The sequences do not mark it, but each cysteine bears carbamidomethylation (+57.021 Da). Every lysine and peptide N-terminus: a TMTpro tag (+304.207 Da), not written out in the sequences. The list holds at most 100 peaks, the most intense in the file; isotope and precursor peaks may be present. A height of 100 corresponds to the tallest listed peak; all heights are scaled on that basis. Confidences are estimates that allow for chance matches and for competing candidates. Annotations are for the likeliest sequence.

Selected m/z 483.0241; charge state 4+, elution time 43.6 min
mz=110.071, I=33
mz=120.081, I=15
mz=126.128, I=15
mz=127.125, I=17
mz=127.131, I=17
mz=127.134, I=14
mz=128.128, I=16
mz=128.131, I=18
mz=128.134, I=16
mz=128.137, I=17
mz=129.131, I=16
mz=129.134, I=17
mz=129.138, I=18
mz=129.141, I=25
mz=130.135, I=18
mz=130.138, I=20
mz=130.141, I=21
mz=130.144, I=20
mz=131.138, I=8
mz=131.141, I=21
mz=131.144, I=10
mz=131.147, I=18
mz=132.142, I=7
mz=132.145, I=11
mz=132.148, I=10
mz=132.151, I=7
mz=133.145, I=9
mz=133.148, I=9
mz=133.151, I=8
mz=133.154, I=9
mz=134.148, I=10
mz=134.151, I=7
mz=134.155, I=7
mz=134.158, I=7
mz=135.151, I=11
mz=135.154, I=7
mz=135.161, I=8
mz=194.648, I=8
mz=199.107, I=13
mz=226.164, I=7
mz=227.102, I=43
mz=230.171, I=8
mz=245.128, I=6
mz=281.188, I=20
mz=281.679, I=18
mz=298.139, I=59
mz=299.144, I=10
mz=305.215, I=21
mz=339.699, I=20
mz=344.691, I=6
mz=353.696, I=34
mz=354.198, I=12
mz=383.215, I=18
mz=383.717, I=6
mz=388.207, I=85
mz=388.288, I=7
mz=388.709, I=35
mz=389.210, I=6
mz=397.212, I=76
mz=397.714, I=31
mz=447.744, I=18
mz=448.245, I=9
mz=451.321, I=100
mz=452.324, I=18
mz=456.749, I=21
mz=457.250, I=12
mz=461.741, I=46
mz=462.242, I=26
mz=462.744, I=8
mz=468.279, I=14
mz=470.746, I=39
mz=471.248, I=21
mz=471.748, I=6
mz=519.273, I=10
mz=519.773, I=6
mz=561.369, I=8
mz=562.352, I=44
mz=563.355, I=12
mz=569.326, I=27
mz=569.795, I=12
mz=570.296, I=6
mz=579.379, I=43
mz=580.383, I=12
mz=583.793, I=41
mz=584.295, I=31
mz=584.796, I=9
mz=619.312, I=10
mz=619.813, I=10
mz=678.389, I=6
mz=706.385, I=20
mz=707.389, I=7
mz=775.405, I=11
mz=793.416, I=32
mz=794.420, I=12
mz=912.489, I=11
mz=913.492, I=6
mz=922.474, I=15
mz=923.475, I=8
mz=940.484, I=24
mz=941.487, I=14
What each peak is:
ion	m/z
y1	451.32
y1^2+	226.16
y2	579.38
b1	468.28
b2	569.33
b3	706.39
b3^2+	353.70
b4	793.42
b4^2+	397.21
b5	940.48
b5^2+	470.75
b6^2+	519.27
b7^2+	583.79
b8^2+	619.31
y2-H2O	561.37
y2-NH3	562.35
y2-NH3^2+	281.68
b3-H2O^2+	344.69
b4-H2O	775.41
b4-H2O^2+	388.21
b5-H2O	922.47
b5-H2O^2+	461.74
a3	678.39
a5	912.49
internal-PE-CO	199.11
internal-PE	227.10
internal-FP	245.13
internal-PEA	298.14
Imm-H	110.07
Imm-F	120.08
whole tag	305.22
tag reporter	126.13
tag reporter	127.13
tag reporter	127.13
tag reporter	127.13
tag reporter	128.13
tag reporter	128.13
tag reporter	128.13
tag reporter	128.14
tag reporter	129.13
tag reporter	129.13
tag reporter	129.14
tag reporter	129.14
tag reporter	130.14
tag reporter	130.14
tag reporter	130.14
tag reporter	130.14
tag reporter	131.14
tag reporter	131.14
tag reporter	131.14
tag reporter	131.15
tag reporter	132.14
tag reporter	132.15
tag reporter	132.15
tag reporter	132.15
tag reporter	133.15
tag reporter	133.15
tag reporter	133.15
tag reporter	133.15
tag reporter	134.15
tag reporter	134.15
tag reporter	134.16
tag reporter	134.16
tag reporter	135.15
tag reporter	135.15
tag reporter	135.16
internal-PEA iso1	299.14
b3^2+ iso1	354.20
b4-H2O^2+ iso1	388.71
b4-H2O^2+ iso2	389.21
b4^2+ iso1	397.71
y1 iso1	452.32
b5-H2O^2+ iso1	462.24
b5-H2O^2+ iso2	462.74
b5^2+ iso1	471.25
b5^2+ iso2	471.75
b6^2+ iso1	519.77
y2-NH3 iso1	563.36
y2 iso1	580.38
b7^2+ iso1	584.30
b7^2+ iso2	584.80
b8^2+ iso1	619.81
b3 iso1	707.39
b4 iso1	794.42
a5 iso1	913.49
b5-H2O iso1	923.48
b5 iso1	941.49
Peptide matches:
  YTHSFPEALQK (secure)
Mods: only the fixed ones
Chemical formula: C77[13C]14H139N17[15N]4O24
Calculated monoisotopic mass: 1928.0653 Da
Bonds covered: 10 of 10
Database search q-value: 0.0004
Taxon: Homo sapiens
Observed mass: 1928.067 Da
Residues the ladder does not order: none

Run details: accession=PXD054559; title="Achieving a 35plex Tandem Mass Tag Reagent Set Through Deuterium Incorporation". Organism(s): Homo sapiens. Experimental condition: material: cells. Proteins were subjected to digestion with trypsin. Fragment ions were generated by HCD.